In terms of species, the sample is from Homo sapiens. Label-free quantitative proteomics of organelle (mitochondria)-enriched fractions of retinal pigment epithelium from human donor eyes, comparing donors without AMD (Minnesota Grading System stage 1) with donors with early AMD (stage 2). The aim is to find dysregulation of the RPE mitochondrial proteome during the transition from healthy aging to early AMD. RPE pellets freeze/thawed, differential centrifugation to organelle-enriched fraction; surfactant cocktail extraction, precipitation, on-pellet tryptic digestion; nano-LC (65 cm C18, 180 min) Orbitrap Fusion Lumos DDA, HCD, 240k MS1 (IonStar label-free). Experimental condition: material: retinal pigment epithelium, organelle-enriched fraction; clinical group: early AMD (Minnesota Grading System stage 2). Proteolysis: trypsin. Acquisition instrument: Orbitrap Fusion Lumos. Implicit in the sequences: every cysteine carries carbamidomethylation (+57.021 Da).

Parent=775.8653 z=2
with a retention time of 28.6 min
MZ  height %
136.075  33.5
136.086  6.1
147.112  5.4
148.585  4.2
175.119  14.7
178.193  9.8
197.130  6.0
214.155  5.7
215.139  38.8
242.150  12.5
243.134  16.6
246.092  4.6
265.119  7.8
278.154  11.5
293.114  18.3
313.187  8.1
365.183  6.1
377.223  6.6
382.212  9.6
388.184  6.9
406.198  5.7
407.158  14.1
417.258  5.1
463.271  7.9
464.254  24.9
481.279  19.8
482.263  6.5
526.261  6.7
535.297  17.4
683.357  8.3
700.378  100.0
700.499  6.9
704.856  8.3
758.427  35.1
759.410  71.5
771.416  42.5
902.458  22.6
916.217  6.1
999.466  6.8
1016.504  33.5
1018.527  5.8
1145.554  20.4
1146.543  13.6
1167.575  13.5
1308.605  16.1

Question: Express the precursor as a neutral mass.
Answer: First m/z − 1.00728, then × 2: 1549.716 Da.

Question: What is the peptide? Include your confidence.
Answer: EIYENMAPGENKR
Posterior probability: 99%

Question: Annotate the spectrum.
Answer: 136.075 is immonium Y, 175.119 is y1, 215.139 is a2, 243.134 is b2, 246.092 is int. NM, 265.119 is int. YE-28, 293.114 is int. YE, 388.184 is b3-18, 406.198 is b3, 407.158 is int. YEN, 417.258 is y3, 526.261 is int. PGENK, 683.357 is y6-17, 700.378 is y6, 771.416 is y7, 902.458 is y8, 999.466 is y9-17, 1016.504 is y9, 1145.554 is y10, 1308.605 is y11

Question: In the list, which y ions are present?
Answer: y1, y3, y6, y7, y8, y9, y10 and y11.

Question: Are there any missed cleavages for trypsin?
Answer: The chain stayed uncut after K12, which makes 1.

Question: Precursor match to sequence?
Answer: The error is -2.2 ppm relative to the theoretical m/z of 775.8670.

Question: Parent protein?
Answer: 26S proteasome non-ATPase regulatory subunit 2 (PSMD2, Q13200), residues 108 to 120.